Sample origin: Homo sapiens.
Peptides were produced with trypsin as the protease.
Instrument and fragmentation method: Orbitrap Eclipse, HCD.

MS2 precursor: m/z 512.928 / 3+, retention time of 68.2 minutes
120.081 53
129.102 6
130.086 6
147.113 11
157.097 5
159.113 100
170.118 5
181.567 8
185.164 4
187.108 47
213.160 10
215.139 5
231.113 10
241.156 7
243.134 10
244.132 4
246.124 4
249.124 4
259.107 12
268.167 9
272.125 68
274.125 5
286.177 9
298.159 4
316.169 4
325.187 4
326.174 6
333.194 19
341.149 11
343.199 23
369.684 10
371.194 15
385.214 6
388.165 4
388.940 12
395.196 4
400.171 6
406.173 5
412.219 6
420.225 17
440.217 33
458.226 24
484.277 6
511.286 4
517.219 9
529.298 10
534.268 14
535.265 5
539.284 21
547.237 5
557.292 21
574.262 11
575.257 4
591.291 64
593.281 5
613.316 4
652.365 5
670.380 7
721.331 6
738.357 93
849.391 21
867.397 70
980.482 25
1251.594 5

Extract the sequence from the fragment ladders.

Taking the precursor at m/z 512.928 with its charge of 3+, we get a neutral mass of 1535.762 Da.

y ions read from the C-terminal end; the starting point is water plus a proton (19.018):
y1 147.113: +128.095 = K
y2 333.194: +186.081 = W
y3 420.225: +87.031 = S
y4 534.268: +114.043 = N
y5 591.291: +57.023 = G
y6 738.357: +147.066 = F
y7 867.397: +129.040 = E
y8 980.482: +113.085 = L/I
y? 1251.594: +271.112 = possibly D + R (order not shown)
Going from the last y ion to the whole peptide (MH+): 285.18 = a gap, not read here

b ions, from the N-terminus, starting at a proton (1.007):
b2 187.108: +186.101 = possibly S + V (order not shown)
b3 286.177: +99.069 = V
b4 343.199: +57.022 = G
b5 458.226: +115.027 = D
b6 557.292: +99.066 = V
b7 670.380: +113.088 = L/I

From these steps alone: <186.101>VGDVLEFGNSWK. L stands for leucine or isoleucine, which have the same mass.

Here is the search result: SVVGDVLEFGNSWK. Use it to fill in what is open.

186.101 Da is SV, whose residues add up to 186.100.
The peptide's calculated mass is 1535.762 Da.

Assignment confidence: 99%
Peak labels: y1 at 147.11; y2 at 333.19; y3 at 420.23; y4 at 534.27; y5 at 591.29; y6 at 738.36; y6²⁺ at 369.68; y7 at 867.40; y8 at 980.48; y11 at 1251.59; b2 at 187.11; b3 at 286.18; b4 at 343.20; b5 at 458.23; b6 at 557.29; b7 at 670.38; y1-H2O at 129.10; y1-NH3 at 130.09; y2-NH3 at 316.17; y5-NH3 at 574.26; y6-NH3 at 721.33; y7-H2O at 849.39; b3-H2O at 268.17; b4-H2O at 325.19; b5-H2O at 440.22; b6-H2O at 539.28; b7-H2O at 652.37; a2 at 159.11; a6 at 529.30; VG internal at 157.10; VL-CO internal at 185.16; VL internal at 213.16; LE-CO internal at 215.14; LE internal at 243.13; VGD internal at 272.13; VVGD internal at 371.19; NSW internal at 388.17; FGNS internal at 406.17; F immonium at 120.08